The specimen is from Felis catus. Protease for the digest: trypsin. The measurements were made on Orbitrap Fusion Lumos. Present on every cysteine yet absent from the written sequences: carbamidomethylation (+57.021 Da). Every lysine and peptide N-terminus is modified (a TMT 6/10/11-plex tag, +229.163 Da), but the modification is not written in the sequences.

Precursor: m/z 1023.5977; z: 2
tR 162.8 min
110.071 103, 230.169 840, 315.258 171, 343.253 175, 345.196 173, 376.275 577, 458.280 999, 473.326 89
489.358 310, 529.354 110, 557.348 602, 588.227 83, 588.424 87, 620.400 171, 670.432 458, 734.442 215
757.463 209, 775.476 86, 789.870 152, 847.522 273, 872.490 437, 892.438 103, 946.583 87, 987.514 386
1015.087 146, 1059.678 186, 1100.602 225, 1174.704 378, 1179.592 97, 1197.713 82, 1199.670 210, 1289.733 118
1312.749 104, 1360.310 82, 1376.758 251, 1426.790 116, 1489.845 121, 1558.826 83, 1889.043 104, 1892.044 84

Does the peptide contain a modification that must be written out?
Yes, the peptide bears deamidation on N6.

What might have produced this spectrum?
LDVLSN(deam)DLVINMLK (very high, 99%)

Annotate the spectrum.
376.275 y(1), 489.358 y(2), 620.400 y(3), 734.442 y(4), 847.522 y(5), 1059.678 y(7), 1174.704 y(8), 1289.733 y(9), 1376.758 y(10), 1489.845 y(11), 343.253 b(1), 458.280 b(2), 557.348 b(3), 670.432 b(4), 757.463 b(5), 872.490 b(6), 987.514 b(7), 1100.602 b(8), 1199.670 b(9), 1312.749 b(10), 1426.790 b(11), 315.258 a(1), 529.354 a(3), 1015.087 precursor-NH3 2+, 230.169 tag ion

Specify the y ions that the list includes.
y1, y2, y3, y4, y5, y7, y8, y9, y10 and y11.

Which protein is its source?
Fructose-1,6-bisphosphatase 1 (FBP1, A0ABI7WF20), residues 74 to 87.

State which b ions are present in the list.
b1, b2, b3, b4, b5, b6, b7, b8, b9, b10 and b11.

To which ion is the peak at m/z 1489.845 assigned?
The m/z 1489.845 peak is y(11), meaning the last 11 residues (LSNDLVINMLK), charge 1+.